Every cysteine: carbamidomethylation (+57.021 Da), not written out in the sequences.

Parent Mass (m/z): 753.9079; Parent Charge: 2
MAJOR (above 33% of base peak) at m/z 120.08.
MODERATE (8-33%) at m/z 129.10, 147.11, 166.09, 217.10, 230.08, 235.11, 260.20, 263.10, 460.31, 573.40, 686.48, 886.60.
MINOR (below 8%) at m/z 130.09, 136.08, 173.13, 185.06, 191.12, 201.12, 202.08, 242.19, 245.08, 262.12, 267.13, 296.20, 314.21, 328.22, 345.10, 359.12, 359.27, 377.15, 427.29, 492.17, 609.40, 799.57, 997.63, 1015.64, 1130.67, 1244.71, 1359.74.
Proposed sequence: FDNDESLLLTVLK
Confidence: very high, 99%
Modified residues: none
Elemental formula: C68H111N15O23
Calculated mass: 1505.7977 Da
Error: +2.3 ppm
Intensity explained: 89%
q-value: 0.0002
Residues whose order the peaks leave open: none
Matched peaks: 147.11 y1; 260.20 y2; 359.27 y3; 460.31 y4; 573.40 y5; 686.48 y6; 799.57 y7; 886.60 y8; 1015.64 y9; 1130.67 y10; 1244.71 y11; 1359.74 y12; 263.10 b2; 377.15 b3; 492.17 b4; 129.10 y1-H2O; 130.09 y1-NH3; 242.19 y2-H2O; 997.63 y9-H2O; 235.11 a2; 173.13 SL-CO internal; 201.12 SL internal; 202.08 DN-CO internal; 230.08 DN internal; 245.08 DE internal; 296.20 SLL-H2O internal; 314.21 SLL internal; 328.22 LLT internal; 345.10 DND internal; 359.12 NDE internal; 427.29 SLLL internal; 120.08 immonium F

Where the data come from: For digestion, trypsin was used. Recorded on Q Exactive.